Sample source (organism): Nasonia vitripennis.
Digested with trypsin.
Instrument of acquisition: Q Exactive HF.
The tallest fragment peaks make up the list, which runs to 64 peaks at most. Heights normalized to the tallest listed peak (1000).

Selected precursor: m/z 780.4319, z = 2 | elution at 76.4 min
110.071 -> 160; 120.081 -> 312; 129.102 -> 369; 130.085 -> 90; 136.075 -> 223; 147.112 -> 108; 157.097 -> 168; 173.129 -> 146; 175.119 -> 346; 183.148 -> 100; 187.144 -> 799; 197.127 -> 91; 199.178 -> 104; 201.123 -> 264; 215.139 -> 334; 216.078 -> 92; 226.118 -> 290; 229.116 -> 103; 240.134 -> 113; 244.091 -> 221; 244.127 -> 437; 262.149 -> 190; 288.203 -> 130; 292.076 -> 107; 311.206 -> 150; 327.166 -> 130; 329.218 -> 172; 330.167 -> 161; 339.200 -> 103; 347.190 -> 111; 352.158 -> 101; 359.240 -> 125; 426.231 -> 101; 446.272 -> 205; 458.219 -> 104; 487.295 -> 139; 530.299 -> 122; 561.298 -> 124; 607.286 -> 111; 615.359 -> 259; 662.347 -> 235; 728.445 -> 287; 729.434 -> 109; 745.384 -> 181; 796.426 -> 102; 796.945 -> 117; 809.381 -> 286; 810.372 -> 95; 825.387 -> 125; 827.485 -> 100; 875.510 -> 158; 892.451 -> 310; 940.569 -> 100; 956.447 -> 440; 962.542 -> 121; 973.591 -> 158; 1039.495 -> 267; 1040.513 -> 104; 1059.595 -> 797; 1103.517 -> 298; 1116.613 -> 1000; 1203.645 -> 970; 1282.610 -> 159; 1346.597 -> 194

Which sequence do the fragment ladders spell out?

Neutral mass 1558.849 Da (precursor m/z 780.4319, 2+).

y ions: C-terminus first, starting mass water plus a proton (19.018):
y1 175.119: +156.101 = R
y2 288.203: +113.084 = L/I
y3 359.240: +71.037 = A
y4 487.295: +128.055 = Q
y5 615.359: +128.064 = Q
y6 728.445: +113.086 = L/I
y7 875.510: +147.065 = F
y8 962.542: +87.032 = S
y9 1059.595: +97.053 = P
y10 1116.613: +57.018 = G
y11 1203.645: +87.032 = S
Spacing between the final y ion and MH+: 356.21 = unidentified residues

b series | from N-terminus | start H+ (1.007):
b ion 157.097: +156.090 = a gap that could be R, or G + V
b ion 244.127: +87.030 = S

Across the two ladders, b 244.127 to the complement of y 1203.645: 113.09 = L/I

Result: <gap 156.090>SLSGPSFLQQALR, incomplete where a mass is shown. Any L could be I.

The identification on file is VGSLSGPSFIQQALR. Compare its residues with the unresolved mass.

156.090 Da is VG, whose residues add up to 156.090.
Peptide mass: 1558.847 Da (calculated).

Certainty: very high, 99%
Annotation:
| m/z | ion |
|---|---|
| 175.119 | y1 |
| 288.203 | y2 |
| 359.240 | y3 |
| 487.295 | y4 |
| 615.359 | y5 |
| 728.445 | y6 |
| 875.510 | y7 |
| 962.542 | y8 |
| 1059.595 | y9 |
| 530.299 | y9++ |
| 1116.613 | y10 |
| 1203.645 | y11 |
| 157.097 | b2 |
| 244.127 | b3 |
| 226.118 | b3-H2O |
| 339.200 | b4-H2O |
| 426.231 | b5-H2O |
| 129.102 | a2 |
| 173.129 | int SL-CO |
| 201.123 | int SL |
| 120.081 | imm F |
Apparently also in the isolation window: TLDQFFM(ox)TDAISR, charge 2, m/z 780.87; its peaks: b2 215.139, y2 262.149, b3 330.167, y4 446.272, y5 561.298, y6 662.347, y7 809.381, y8 956.447, y9 1103.517, y11 1346.597